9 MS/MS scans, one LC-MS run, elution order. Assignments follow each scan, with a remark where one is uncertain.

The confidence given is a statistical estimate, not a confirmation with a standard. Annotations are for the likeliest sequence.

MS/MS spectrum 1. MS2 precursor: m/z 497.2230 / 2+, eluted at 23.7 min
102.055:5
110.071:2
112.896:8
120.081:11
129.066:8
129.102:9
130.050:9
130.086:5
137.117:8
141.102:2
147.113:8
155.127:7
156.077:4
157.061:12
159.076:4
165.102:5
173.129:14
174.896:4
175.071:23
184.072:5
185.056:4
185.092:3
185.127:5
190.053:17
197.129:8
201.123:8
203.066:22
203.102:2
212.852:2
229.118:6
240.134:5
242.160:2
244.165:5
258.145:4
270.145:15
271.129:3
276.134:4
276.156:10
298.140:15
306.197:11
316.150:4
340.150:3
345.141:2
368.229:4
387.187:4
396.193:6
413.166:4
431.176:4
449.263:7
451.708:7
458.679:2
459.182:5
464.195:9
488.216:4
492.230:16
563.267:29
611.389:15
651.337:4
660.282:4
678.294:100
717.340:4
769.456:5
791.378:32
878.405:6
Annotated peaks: 147.113: y1, 276.156: y2, 492.230: y4, 563.267: y5, 678.294: y6, 791.378: y7, 396.193: y7 2+, 878.405: y8, 203.066: b2, 316.150: b3, 431.176: b4, 129.102: y1-H2O, 130.086: y1-NH3, 258.145: y2-H2O, 387.187: y3-H2O, 660.282: y6-H2O, 185.056: b2-H2O, 298.140: b3-H2O, 413.166: b4-H2O, 175.071: a2, 488.216: parent-H2O 2+, 159.076: int(AS), 173.129: int(SI-CO), 201.123: int(SI), 229.118: int(ID), 102.055: E immonium
Assignment: N[Deamidated]SIDASEEK
Estimated probability: 0.99
Bonds covered: 7 of 8
Order taken from the database: S6-E7

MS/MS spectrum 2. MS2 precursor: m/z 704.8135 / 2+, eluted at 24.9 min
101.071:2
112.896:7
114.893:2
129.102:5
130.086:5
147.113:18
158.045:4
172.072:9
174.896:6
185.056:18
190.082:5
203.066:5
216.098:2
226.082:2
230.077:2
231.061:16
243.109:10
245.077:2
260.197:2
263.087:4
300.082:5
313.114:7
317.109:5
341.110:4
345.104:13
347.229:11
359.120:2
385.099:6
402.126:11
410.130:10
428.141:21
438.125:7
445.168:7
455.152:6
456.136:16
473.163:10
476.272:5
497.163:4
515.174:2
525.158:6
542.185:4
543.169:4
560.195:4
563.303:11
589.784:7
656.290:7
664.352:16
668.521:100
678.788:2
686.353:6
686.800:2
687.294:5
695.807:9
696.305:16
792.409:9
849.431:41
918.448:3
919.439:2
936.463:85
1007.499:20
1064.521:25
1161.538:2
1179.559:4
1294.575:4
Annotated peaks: 147.113: y1, 260.197: y2, 347.229: y3, 476.272: y4, 563.303: y5, 664.352: y6, 792.409: y7, 849.431: y8, 936.463: y9, 1007.499: y10, 1064.521: y11, 1179.559: y12, 1294.575: y13, 230.077: b2, 345.104: b3, 402.126: b4, 473.163: b5, 560.195: b6, 129.102: y1-H2O, 130.086: y1-NH3, 918.448: y9-H2O, 919.439: y9-NH3, 1161.538: y12-H2O, 385.099: b4-NH3, 455.152: b5-H2O, 456.136: b5-NH3, 542.185: b6-H2O, 543.169: b6-NH3, 317.109: a3, 445.168: a5, 695.807: parent-H2O 2+, 696.305: parent-NH3 2+, 203.066: int(DN[Deamidated]-CO), 216.098: int(GAS), 231.061: int(DN[Deamidated]), 359.120: int(DN[Deamidated]GA), 101.071: Q immonium
Assignment: NDN[Deamidated]GASGQTSESIK
Estimated probability: 0.70
Competing matches: N[Deamidated]DNGASGQTSESIK, 0.25
The fragments leave the site open.

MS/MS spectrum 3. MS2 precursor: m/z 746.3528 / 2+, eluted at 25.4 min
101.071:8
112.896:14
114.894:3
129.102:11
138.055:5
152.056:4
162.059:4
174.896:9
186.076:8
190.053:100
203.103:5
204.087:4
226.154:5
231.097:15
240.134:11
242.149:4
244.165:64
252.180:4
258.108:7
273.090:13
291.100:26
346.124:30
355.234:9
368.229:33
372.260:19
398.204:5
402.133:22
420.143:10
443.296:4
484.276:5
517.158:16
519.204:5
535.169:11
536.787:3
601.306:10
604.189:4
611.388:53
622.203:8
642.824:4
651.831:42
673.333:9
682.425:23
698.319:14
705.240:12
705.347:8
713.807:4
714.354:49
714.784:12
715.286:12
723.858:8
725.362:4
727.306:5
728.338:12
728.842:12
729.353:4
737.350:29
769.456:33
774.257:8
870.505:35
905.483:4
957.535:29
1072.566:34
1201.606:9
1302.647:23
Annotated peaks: 244.165: y2, 372.260: y3, 443.296: y4, 611.388: y6, 682.425: y7, 769.456: y8, 870.505: y9, 957.535: y10, 129.102: y1-H2O, 226.154: y2-H2O, 355.234: y3-NH3, 642.824: y13-NH3 2+, 714.354: parent-CH4SO 2+, 737.350: parent-H2O 2+, 240.134: int(APA), 368.229: int(PAAK)
Assignment: [Carbamyl]-M[Oxidation]TENSTSAPAAKPK
Estimated probability: 0.90
Bonds covered: 8 of 13
Order taken from the database: M1-N4, P9-A10, P13-K14

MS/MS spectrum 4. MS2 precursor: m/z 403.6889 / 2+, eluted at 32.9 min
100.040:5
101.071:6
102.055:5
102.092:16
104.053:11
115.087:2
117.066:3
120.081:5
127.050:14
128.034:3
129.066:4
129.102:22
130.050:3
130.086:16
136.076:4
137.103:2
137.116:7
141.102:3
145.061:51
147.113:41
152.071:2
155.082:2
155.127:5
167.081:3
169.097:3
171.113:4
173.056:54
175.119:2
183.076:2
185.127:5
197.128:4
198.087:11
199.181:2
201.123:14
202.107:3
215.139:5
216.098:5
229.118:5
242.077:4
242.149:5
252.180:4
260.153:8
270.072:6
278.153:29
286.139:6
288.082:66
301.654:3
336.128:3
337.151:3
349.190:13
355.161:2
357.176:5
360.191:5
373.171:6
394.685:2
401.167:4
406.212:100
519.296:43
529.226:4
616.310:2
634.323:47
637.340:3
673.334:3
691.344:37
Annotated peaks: 147.113: y1, 278.153: y2, 349.190: y3, 406.212: y4, 519.296: y5, 260.153: y5 2+, 634.323: y6, 691.344: y7, 173.056: b2, 288.082: b3, 401.167: b4, 529.226: b6, 129.102: y1-H2O, 130.086: y1-NH3, 616.310: y6-H2O, 673.334: y7-H2O, 270.072: b3-H2O, 145.061: a2, 373.171: a4, 394.685: parent-H2O 2+, 101.071: int(GA-CO), 129.066: int(GA), 171.113: int(LG), 201.123: int(DL-CO), 229.118: int(DL), 242.149: int(LGA), 286.139: int(GDL), 357.176: int(DLGA), 104.053: M immonium
Assignment: N[Deamidated]GDLGAMK
Estimated probability: 0.99
Bonds covered: 7 of 7
Order taken from the database: none

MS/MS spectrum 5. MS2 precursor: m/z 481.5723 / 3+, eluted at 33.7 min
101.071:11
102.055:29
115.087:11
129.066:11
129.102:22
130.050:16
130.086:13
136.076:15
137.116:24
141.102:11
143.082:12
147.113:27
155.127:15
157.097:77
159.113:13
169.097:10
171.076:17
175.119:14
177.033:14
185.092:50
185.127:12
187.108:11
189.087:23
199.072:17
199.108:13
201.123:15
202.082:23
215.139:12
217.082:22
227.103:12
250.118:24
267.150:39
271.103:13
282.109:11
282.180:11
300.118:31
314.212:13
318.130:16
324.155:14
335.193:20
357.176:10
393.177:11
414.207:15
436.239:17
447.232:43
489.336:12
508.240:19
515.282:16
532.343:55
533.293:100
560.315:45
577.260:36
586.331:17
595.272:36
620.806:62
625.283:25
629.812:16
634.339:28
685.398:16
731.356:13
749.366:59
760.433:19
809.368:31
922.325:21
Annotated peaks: 147.113: y1, 335.193: y3, 436.239: y4, 533.293: y5, 267.150: y5 2+, 634.339: y6, 749.366: y7, 629.812: y12 2+, 185.092: b2, 508.240: b5, 595.272: b6, 809.368: b8, 129.102: y1-H2O, 130.086: y1-NH3, 515.282: y5-H2O, 731.356: y7-H2O, 620.806: y12-H2O 2+, 577.260: b6-H2O, 157.097: a2, 159.113: int(SV-CO), 169.097: int(SV-H2O), 171.076: int(TS-H2O), 187.108: int(SV), 189.087: int(TS), 199.072: int(ES-H2O), 199.108: int(TP), 217.082: int(ES), 227.103: int(PE), 324.155: int(PPE), 625.283: int(PPESVD), 102.055: E immonium
Assignment: SPPPESVDTPTSTK
Estimated probability: 0.99
Bonds covered: 9 of 13
Order taken from the database: S1-P2, P3-E5, S12-T13

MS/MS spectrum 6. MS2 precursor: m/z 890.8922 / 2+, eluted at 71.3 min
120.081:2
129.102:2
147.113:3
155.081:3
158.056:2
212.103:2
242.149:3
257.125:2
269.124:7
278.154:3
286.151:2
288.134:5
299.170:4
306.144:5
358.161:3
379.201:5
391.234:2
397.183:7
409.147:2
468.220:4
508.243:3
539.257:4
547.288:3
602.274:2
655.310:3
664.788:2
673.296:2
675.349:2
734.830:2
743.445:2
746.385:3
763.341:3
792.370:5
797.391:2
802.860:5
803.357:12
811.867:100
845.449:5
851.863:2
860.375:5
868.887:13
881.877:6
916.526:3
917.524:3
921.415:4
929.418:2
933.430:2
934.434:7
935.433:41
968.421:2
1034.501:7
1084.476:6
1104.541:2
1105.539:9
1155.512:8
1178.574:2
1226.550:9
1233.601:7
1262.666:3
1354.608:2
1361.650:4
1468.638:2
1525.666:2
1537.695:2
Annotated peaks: 147.113: y1, 278.154: y2, 379.201: y3, 508.243: y4, 655.310: y5, 792.370: y6, 921.415: y7, 1084.476: y8, 1155.512: y9, 1226.550: y10, 1354.608: y11, 734.830: y12 2+, 1525.666: y13, 763.341: y13 2+, 811.867: y14 2+, 158.056: b1, 129.102: y1-H2O, 802.860: y14-H2O 2+, 803.357: y14-NH3 2+, 409.147: b4-NH3, 881.877: parent-NH3 2+, 155.081: int(PG), 269.124: int(PGN), 306.144: int(AAY), 397.183: int(PGNQ), 468.220: int(PGNQA), 539.257: int(PGNQAA), 120.081: F immonium
Assignment: [Carbamyl]-NPGNQAAYEHFETMK picked at isotope +1
Estimated probability: 0.90
Bonds covered: 14 of 14
Order taken from the database: none

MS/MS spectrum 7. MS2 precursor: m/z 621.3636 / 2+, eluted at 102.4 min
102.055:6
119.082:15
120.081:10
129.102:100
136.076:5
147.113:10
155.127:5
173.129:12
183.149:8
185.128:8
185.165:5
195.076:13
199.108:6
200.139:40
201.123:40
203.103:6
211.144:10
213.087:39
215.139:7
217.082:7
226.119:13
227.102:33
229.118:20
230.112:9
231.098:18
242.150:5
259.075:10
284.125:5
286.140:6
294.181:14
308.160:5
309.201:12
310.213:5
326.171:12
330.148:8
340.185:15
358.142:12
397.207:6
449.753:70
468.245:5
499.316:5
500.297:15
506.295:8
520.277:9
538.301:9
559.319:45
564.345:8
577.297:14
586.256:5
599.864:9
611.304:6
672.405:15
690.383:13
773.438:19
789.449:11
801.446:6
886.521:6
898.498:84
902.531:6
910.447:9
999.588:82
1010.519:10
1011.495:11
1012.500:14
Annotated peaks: 147.113: y1, 294.181: y2, 520.277: y4, 577.297: y5, 690.383: y6, 789.449: y7, 902.531: y8, 999.588: y9, 500.297: y9 2+, 564.345: y10 2+, 129.102: y1-H2O, 226.119: b2-NH3, 102.055: E immonium, 120.081: F immonium
Assignment: [Carbamyl]-AKPLVLGPEFK
Estimated probability: 0.99
Bonds covered: 9 of 10
Order taken from the database: P8-E9
Probable second peptide in the scan: ETLPELPSVTR (2+), giving 231.098: b2, 559.319: y5, 672.405: y6, 801.446: y7, 898.498: y8

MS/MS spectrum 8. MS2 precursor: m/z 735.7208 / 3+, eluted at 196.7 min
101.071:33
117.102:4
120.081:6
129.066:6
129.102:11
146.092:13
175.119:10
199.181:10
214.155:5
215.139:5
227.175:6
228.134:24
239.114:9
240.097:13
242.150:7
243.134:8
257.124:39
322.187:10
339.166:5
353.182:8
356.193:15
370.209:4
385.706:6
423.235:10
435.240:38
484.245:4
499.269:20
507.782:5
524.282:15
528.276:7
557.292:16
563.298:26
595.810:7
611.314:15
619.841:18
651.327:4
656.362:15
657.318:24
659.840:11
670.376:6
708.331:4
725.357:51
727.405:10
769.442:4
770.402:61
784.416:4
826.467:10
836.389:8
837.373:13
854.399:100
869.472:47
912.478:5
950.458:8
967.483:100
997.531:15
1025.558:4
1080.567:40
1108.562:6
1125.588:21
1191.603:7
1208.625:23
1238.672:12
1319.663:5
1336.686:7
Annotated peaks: 175.119: y1, 322.187: y2, 423.235: y3, 524.282: y4, 611.314: y5, 725.357: y6, 854.399: y7, 967.483: y8, 484.245: y8 2+, 1080.567: y9, 1208.625: y10, 1336.686: y11, 528.276: b5, 657.318: b6, 770.402: b7, 385.706: b7 2+, 869.472: b8, 435.240: b8 2+, 997.531: b9, 499.269: b9 2+, 1125.588: b10, 563.298: b10 2+, 1238.672: b11, 619.841: b11 2+, 708.331: y6-NH3, 836.389: y7-H2O, 837.373: y7-NH3, 950.458: y8-NH3, 1191.603: y10-NH3, 595.810: y10-H2O 2+, 1319.663: y11-NH3, 659.840: y11-H2O 2+, 1108.562: b10-NH3, 199.181: int(LI-CO), 214.155: int(QL-CO), 215.139: int(EI-CO), 227.175: int(LI), 228.134: int(VQ), 242.150: int(QL), 243.134: int(EI), 257.124: int(QQ), 356.193: int(VQQ), 370.209: int(QQL), 101.071: Q immonium, 120.081: F immonium
Assignment: [Carbamyl]-GIKGEEIVQQLIENSTTFR
Estimated probability: 0.99
Bonds covered: 14 of 18
Order taken from the database: G1-E5

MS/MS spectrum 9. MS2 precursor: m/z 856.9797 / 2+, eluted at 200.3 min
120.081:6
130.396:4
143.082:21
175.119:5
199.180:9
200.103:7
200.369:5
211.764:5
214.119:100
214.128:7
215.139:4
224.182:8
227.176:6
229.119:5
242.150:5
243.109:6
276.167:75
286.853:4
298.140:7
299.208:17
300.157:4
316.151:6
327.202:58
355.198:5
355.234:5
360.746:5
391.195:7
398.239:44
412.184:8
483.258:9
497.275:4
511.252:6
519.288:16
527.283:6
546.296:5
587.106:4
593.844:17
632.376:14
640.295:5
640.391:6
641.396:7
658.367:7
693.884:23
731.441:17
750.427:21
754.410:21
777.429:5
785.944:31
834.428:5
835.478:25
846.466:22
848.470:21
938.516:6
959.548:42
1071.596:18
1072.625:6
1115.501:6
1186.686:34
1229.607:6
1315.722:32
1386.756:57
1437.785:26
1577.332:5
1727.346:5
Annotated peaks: 175.119: y1, 276.167: y2, 391.195: y3, 519.288: y4, 632.376: y5, 731.441: y6, 846.466: y7, 959.548: y8, 1186.686: y10, 593.844: y10 2+, 1315.722: y11, 658.367: y11 2+, 1386.756: y12, 693.884: y12 2+, 750.427: y13 2+, 785.944: y14 2+, 143.082: b1, 214.119: b2, 327.202: b3, 398.239: b4, 527.283: b5, 754.410: b7, 1437.785: b13, 777.429: y14-NH3 2+, 299.208: a3, 848.470: parent-NH3 2+, 199.180: int(LL-CO), 227.176: int(LL), 229.119: int(LD)
Assignment: [Carbamyl]-VAIAENLLDVIKDTR
Estimated probability: 0.99
Bonds covered: 13 of 14
Order taken from the database: N6-L7

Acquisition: Origin (species): Homo sapiens. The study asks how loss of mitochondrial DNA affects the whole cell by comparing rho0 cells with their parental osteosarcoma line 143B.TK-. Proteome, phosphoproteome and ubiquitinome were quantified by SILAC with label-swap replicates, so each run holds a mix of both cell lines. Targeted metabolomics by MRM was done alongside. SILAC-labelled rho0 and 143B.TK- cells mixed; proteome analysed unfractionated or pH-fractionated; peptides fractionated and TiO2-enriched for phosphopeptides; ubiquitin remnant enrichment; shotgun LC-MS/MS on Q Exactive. Conditions of this sample: material: cells; strain: 143B.TK- and its rho0 derivative (mixed); method: SILAC labelling, Q Exactive; silac mix: rho0 cells versus parental 143B.TK- cells. Enzyme: trypsin. Ions fragmented via HCD.